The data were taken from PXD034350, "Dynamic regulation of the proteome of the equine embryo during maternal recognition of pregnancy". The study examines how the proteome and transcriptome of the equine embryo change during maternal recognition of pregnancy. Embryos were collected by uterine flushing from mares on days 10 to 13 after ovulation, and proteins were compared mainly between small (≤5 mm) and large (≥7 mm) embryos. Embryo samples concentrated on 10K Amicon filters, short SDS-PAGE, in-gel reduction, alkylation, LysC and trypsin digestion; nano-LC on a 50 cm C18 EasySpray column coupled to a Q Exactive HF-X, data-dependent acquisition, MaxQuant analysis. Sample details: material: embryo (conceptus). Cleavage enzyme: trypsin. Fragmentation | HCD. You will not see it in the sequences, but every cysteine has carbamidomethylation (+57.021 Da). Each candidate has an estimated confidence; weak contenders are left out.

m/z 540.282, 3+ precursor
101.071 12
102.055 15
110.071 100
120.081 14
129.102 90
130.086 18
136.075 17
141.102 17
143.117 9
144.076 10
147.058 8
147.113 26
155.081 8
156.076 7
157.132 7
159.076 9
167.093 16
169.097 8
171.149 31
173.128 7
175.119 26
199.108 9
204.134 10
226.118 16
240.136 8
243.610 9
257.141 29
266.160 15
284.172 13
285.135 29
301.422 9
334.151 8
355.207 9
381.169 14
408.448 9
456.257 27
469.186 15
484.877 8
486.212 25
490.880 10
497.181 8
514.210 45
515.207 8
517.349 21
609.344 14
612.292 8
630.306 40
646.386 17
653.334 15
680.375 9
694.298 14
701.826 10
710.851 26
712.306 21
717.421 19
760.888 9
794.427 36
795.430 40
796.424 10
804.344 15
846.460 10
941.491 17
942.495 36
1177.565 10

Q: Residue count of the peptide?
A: 14 residues long.

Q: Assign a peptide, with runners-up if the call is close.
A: VVDKDSEEAETIRK
Reliability: very strong, 99%
Competing matches: none

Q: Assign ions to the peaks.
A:
m/z 102.055: imm. E
m/z 129.102: y1-H2O
m/z 130.086: y1-NH3
m/z 147.113: y1
m/z 171.149: a2
m/z 517.349: y4
m/z 646.386: y5
m/z 653.334: y11^2
m/z 710.851: y12^2
m/z 717.421: y6
m/z 846.460: y7
m/z 1177.565: y10

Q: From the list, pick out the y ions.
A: y1, y4, y5, y6, y7, y10, y11 and y12.

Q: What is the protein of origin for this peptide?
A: Poly [ADP-ribose] polymerase (PARP1, A0A3Q2HCI1), residues 875 to 888.

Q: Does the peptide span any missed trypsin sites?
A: After K4 and R13; 2 in total.